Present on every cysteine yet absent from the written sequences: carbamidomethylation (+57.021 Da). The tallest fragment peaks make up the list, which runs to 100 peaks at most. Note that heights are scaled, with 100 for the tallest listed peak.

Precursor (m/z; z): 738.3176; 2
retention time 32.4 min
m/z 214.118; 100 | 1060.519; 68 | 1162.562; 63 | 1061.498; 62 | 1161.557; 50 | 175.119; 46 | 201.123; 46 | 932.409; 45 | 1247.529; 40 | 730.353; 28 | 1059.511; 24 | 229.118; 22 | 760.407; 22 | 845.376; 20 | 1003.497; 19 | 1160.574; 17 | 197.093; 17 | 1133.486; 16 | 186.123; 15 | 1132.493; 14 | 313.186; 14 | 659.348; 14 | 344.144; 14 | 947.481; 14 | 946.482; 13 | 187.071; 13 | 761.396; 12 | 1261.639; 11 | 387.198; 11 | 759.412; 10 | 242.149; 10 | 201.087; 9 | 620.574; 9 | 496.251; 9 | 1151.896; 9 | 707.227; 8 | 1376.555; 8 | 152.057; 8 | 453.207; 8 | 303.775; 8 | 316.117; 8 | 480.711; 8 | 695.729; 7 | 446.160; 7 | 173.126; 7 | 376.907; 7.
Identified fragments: 175.12 is y1 | 496.25 is y4 | 730.35 is y6 | 845.38 is y7 | 932.41 is y8 | 1132.49 is y10 | 1247.53 is y11 | 1376.56 is y12 | 229.12 is b2 | 344.14 is b3 | 201.12 is a2
Suggested sequence: VEDAESDAYYASR
Confidence: almost certain, 99%
Modifications: none; Chemical formula: C62H90N16O26; Theoretical neutral mass: 1474.6212 Da; Bonds covered: 8 of 12; Source protein: Pyridoxine/pyridoxamine 5'-phosphate oxidase (pdxH, Q1LK07); Protein positions: 115-127; Taxon: Cupriavidus metallidurans; Observed mass: 1474.621 Da

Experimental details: Sample species: Cupriavidus metallidurans CH34. The sample: medium: Tris-buffered mineral salt medium with sodium gluconate. The proteins were cleaved with trypsin. The peptide ions were fragmented by HCD; the mass spectrometer was Orbitrap Exploris 480.